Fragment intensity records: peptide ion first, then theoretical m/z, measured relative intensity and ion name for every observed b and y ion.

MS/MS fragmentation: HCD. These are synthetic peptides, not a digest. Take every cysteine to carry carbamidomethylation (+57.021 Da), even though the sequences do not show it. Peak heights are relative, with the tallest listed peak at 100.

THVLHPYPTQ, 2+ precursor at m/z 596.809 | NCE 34
-----
147.076,9.0 y1
239.114,84.0 b2
248.124,16.0 y2
294.666,8.0 b5^2
338.182,54.0 b3
343.193,14.0 b6^2
345.177,100.0 y3
424.724,31.0 b7^2
451.266,33.0 b4
473.251,5.0 b8^2
508.240,6.0 y4
523.775,6.0 b9^2
546.285,2.0 y9^2
588.325,67.0 b5
605.293,17.0 y5
685.378,9.0 b6
742.352,3.0 y6
848.441,32.0 b7
855.436,3.0 y7
954.504,10.0 y8
1046.542,2.0 b9
-----

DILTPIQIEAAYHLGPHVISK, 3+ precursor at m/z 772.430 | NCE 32
-----
147.113,3.1 y1
229.118,100.0 b2
234.145,10.2 y2
342.202,37.7 b3
347.229,15.3 y3
443.250,27.5 b4
653.387,4.1 b6
680.409,11.2 y6
711.380,3.1 y13^2
737.430,29.6 y7
767.922,15.3 y14^2
831.952,23.5 y15^2
850.515,14.3 y8
888.494,10.2 y16^2
937.020,78.6 y17^2
987.573,46.9 y9
1044.086,13.3 y19^2
1150.637,15.3 y10
1221.674,10.2 y11
1421.754,17.3 y13
1534.838,11.2 y14
-----

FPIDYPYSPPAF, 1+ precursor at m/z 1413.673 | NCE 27
-----
245.128,1.0 b2
334.176,7.0 y3
358.213,2.0 b3
431.229,100.0 y4
473.239,6.0 b4
518.261,11.0 y5
636.303,20.0 b5
733.356,5.0 b6
778.377,34.0 y7
896.419,9.0 b7
941.440,7.0 y8
983.451,33.0 b8
1080.504,5.0 b9
1248.594,3.0 b11
1266.604,1.0 y11
-----

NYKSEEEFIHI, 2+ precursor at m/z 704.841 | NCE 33
-----
132.102,1.0 y1
269.161,100.0 y2
278.114,10.0 b2
382.245,9.0 y3
406.208,2.0 b3
493.241,7.0 b4
529.313,6.0 y4
566.288,14.0 y9^2
639.293,3.0 b10^2
647.819,6.0 y10^2
658.356,4.0 y5
751.326,6.0 b6
787.398,5.0 y6
880.368,7.0 b7
916.441,9.0 y7
1003.473,41.0 y8
1027.437,12.0 b8
1131.568,19.0 y9
1140.521,11.0 b9
-----

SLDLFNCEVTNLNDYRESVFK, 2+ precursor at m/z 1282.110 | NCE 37
-----
147.113,7.0 y1
201.123,39.0 b2
294.181,13.0 y2
316.150,100.0 b3
393.250,2.0 y3
429.234,11.0 b4
480.282,4.0 y4
576.303,3.0 b5
609.324,2.0 y5
690.346,2.0 b6
765.425,5.0 y6
850.376,2.0 b7
928.489,43.0 y7
979.419,1.0 b8
1043.516,6.0 y8
1157.559,9.0 y9
1270.643,6.0 y10
1384.686,8.0 y11
1485.733,17.0 y12
1584.802,7.0 y13
1713.844,4.0 y14
1873.875,3.0 y15
1987.918,2.0 y16
-----

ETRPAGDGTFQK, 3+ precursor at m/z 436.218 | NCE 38
-----
147.113,91.7 y1
275.171,66.7 y2
387.199,100.0 b3
422.240,100.0 y3
523.287,25.0 y4
580.309,58.3 y5
612.310,16.7 b6
695.336,16.7 y6
727.337,16.7 b7
752.357,8.3 y7
784.358,16.7 b8
823.394,8.3 y8
-----

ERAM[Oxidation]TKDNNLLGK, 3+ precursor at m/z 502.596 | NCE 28
-----
147.113,38.0 y1
204.134,100.0 y2
286.151,7.0 b2
317.218,31.0 y3
357.188,4.0 b3
367.187,3.0 b6^2
424.700,23.0 b7^2
430.302,6.0 y4
451.259,4.0 y8^2
481.722,9.0 b8^2
501.783,5.0 y9^2
504.223,18.0 b4
538.743,36.0 b9^2
544.345,8.0 y5
595.285,39.0 b10^2
605.271,26.0 b5
610.819,8.0 y11^2
651.827,30.0 b11^2
658.388,18.0 y6
680.338,12.0 b12^2
733.366,6.0 b6
773.415,46.0 y7
901.510,4.0 y8
-----

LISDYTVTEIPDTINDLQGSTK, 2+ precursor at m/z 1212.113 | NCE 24
-----
227.175,1.0 b2
392.214,5.0 y4
429.234,2.0 b4
520.273,2.0 y5
592.298,4.0 b5
633.357,3.0 y6
693.345,4.0 b6
748.384,2.0 y7
792.414,8.0 b7
862.427,5.0 y8
893.461,3.0 b8
975.511,2.0 y9
1022.504,16.0 b9
1076.558,3.0 y10
1135.588,13.0 b10
1191.585,2.0 y11
1288.638,100.0 y12
1401.722,18.0 y13
1530.765,7.0 y14
1631.812,17.0 y15
1730.881,4.0 y16
1831.928,3.0 y17
-----

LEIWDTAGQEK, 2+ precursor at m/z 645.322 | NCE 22
-----
147.113,2.4 y1
243.134,100.0 b2
276.155,3.7 y2
356.218,32.9 b3
404.214,1.2 y3
461.235,12.2 y4
467.717,2.4 y8^2
524.259,52.4 y9^2
532.273,9.8 y5
542.297,9.8 b4
588.780,2.4 y10^2
633.320,17.1 y6
657.324,6.1 b5
748.347,51.2 y7
758.372,2.4 b6
829.409,2.4 b7
934.427,85.4 y8
1014.489,1.2 b9
1047.510,62.2 y9
1143.532,1.2 b10
1176.553,6.1 y10
-----

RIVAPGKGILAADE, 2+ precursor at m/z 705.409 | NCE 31
-----
148.060,51.0 y1
263.087,22.0 y2
334.124,15.0 y3
369.261,41.0 b3
390.248,14.0 b8^2
405.162,15.0 y4
440.298,100.0 b4
446.790,15.0 b9^2
503.332,11.0 b10^2
518.246,19.0 y5
538.851,27.0 b11^2
574.369,29.0 b12^2
631.883,99.0 b13^2
722.467,35.0 b7
779.489,15.0 b8
892.573,33.0 b9
970.520,33.0 y10
1005.657,20.0 b10
1076.694,14.0 b11
-----

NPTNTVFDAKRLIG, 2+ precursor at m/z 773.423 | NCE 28
-----
189.123,8.0 y2
212.103,46.0 b2
313.151,24.0 b3
427.194,10.0 b4
458.309,22.0 y4
528.241,21.0 b5
586.404,9.0 y5
617.351,17.0 y11^2
622.823,18.0 b11^2
627.310,22.0 b6
657.441,43.0 y6
667.875,41.0 y12^2
679.365,41.0 b12^2
716.401,94.0 y13^2
735.907,80.0 b13^2
772.468,33.0 y7
919.536,100.0 y8
1018.604,44.0 y9
1119.652,41.0 y10
1233.695,52.0 y11
1244.638,8.0 b11
1334.743,26.0 y12
-----

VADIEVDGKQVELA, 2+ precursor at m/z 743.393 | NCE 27
-----
171.113,25.0 b2
203.139,64.0 y2
286.140,100.0 b3
332.182,10.0 y3
399.224,28.0 b4
528.266,80.0 b5
559.309,3.0 y5
577.806,17.0 b11^2
627.335,33.0 b6
642.328,29.0 b12^2
687.404,4.0 y6
698.870,6.0 b13^2
742.362,14.0 b7
744.425,20.0 y7
799.383,5.0 b8
859.452,38.0 y8
927.478,13.0 b9
958.520,37.0 y9
1055.537,32.0 b10
1087.563,38.0 y10
1154.605,29.0 b11
1200.647,7.0 y11
1283.648,52.0 b12
1315.674,10.0 y12
1386.711,3.0 y13
-----